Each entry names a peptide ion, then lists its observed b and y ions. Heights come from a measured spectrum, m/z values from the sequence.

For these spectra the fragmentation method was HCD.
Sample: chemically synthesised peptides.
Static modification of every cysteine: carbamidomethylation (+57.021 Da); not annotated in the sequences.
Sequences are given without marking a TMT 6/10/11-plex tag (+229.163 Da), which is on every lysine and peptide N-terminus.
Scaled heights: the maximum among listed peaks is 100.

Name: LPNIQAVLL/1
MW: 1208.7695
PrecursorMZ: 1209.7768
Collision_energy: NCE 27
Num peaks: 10
343.254 41 b1
440.307 2 b2
543.350 1 y5
554.350 10 b3
667.434 38 b4
795.493 44 b5
866.530 56 b6
867.530 39 y8
965.598 100 b7
1078.682 67 b8

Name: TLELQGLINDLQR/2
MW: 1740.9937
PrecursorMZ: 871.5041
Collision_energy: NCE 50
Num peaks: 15
175.119 72 y1
303.178 11 y2
331.218 74 b1
416.262 40 y3
444.302 40 b2
531.289 4 y4
573.345 100 b3
645.331 3 y5
686.429 27 b4
758.416 2 y6
814.487 20 b5
871.500 26 y7
928.521 2 y8
984.593 3 b7
1169.664 1 y10

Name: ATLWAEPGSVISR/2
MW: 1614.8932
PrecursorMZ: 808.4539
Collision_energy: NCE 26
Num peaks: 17
175.119 12 y1
262.151 5 y2
301.207 31 b1
375.235 3 y3
402.255 25 b2
515.339 48 b3
701.418 31 b4
715.410 100 y7
772.456 24 b5
844.452 18 y8
901.498 95 b6
915.489 34 y9
1101.569 39 y10
1214.653 13 y11
1315.700 23 y12
1354.757 5 b11
1441.789 5 b12

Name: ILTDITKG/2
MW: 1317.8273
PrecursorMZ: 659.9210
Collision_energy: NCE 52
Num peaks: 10
343.254 100 b1
433.297 23 y2
456.338 32 b2
534.345 19 y3
557.386 9 b3
647.429 10 y4
672.413 58 b4
762.456 2 y5
785.497 3 b5
863.504 2 y6

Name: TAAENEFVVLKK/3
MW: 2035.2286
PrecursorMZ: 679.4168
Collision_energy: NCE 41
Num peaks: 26
331.218 39 b1
367.270 7 y2++
376.276 80 y1
402.255 46 b2
423.812 15 y3++
473.347 14 y4++
522.881 12 y5++
596.415 13 y6++
602.335 59 b4
660.936 5 y7++
716.378 55 b5
717.958 8 y8++
733.534 39 y2
782.479 6 y9++
817.998 7 y10++
830.987 7 b11++
845.420 100 b6
846.618 44 y3
853.516 6 y11++
945.686 40 y4
992.489 57 b7
1044.755 20 y5
1091.557 39 b8
1190.625 19 b9
1303.710 10 b10
1320.865 3 y7

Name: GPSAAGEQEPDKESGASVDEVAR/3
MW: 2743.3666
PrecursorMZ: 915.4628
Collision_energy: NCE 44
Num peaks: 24
175.119 88 y1
246.156 17 y2
287.192 46 b1
345.224 28 y3
384.244 6 b2
471.276 36 b3
474.267 100 y4
542.314 55 b4
589.294 11 y5
613.351 36 b5
670.372 36 b6
688.362 6 y6
738.896 10 y12++
775.394 7 y7
799.415 38 b7
846.432 4 y8
903.453 10 y9
927.473 23 b8
990.485 25 y10
1056.516 27 b9
1119.528 7 y11
1268.596 5 b11
1285.635 6 b22++
1476.786 5 y12

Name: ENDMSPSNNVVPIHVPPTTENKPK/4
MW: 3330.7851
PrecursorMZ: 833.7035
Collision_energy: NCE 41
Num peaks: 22
359.213 4 b1
376.276 12 y1
473.328 31 y2
490.629 4 y9+++
587.863 4 y6++
588.283 41 b3
638.387 6 y7++
686.914 35 y8++
719.323 34 b4
735.440 94 y9++
784.974 5 y10++
806.355 100 b5
830.586 6 y3
944.629 7 y4
990.440 9 b7
1104.483 14 b8
1218.526 28 b9
1275.767 6 y7
1317.594 9 b10
1372.820 11 y8
1416.663 9 b11
1469.873 33 y9